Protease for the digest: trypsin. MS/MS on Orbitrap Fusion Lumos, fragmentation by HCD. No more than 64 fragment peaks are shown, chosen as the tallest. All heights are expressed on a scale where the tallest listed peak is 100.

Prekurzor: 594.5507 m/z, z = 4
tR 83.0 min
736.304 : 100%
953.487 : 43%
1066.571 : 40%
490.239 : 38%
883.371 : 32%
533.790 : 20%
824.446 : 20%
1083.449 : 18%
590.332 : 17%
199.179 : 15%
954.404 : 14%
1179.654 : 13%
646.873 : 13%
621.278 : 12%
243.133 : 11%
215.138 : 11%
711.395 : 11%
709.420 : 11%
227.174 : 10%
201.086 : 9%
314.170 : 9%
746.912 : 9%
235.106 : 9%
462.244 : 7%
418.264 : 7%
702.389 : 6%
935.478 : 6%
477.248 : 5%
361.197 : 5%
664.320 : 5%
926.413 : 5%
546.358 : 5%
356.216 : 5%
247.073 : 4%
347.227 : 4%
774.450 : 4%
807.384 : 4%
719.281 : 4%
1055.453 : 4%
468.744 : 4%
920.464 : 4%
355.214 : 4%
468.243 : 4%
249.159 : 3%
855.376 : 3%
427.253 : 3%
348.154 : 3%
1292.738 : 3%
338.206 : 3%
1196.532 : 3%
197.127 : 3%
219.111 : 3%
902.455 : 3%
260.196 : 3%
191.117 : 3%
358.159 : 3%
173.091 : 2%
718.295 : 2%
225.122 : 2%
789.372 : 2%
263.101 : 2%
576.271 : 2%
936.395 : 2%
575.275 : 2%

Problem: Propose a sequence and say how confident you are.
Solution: RGFEMDFAELLLEDYKASLK (0.99)

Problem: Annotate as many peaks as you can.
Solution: 736.304 (b6); 953.487 (y8); 1066.571 (y9); 490.239 (b4); 883.371 (b7); 533.790 (y9++); 824.446 (y7); 1083.449 (b9); 590.332 (y10++); 199.179 (LL-CO internal); 954.404 (b8); 1179.654 (y10); 646.873 (y11++); 621.278 (b5); 243.133 (EL internal); 215.138 (EL-CO internal); 711.395 (y12++); 709.420 (y6); 227.174 (LL internal); 201.086 (AE internal); 314.170 (AEL internal); 746.912 (y13++); 235.106 (DF-CO internal); 462.244 (a4); 418.264 (y4); 702.389 (y12-H2O++); 935.478 (y8-H2O); 477.248 (y8++); 361.197 (b3); 926.413 (a8); 546.358 (y5); 356.216 (ELL internal); 247.073 (MD internal); 347.227 (y3); 719.281 (b6-NH3); 1055.453 (a9); 468.744 (y8-H2O++ 13C); 355.214 (y6++); 468.243 (y8-H2O++); 855.376 (a7); 427.253 (AELL internal); 348.154 (FAE internal); 1292.738 (y11); 338.206 (ELL-H2O internal); 1196.532 (b10); 219.111 (FA internal); 260.196 (y2); 191.117 (FA-CO internal); 358.159 (LED internal); 173.091 (AE-CO internal); 718.295 (b6-H2O); 225.122 (EL-H2O internal); 263.101 (DF internal); 936.395 (b8-H2O)

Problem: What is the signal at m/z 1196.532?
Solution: At m/z 1196.532 the ion is b10, which denotes the first 10 residues (RGFEMDFAEL), charge 1+.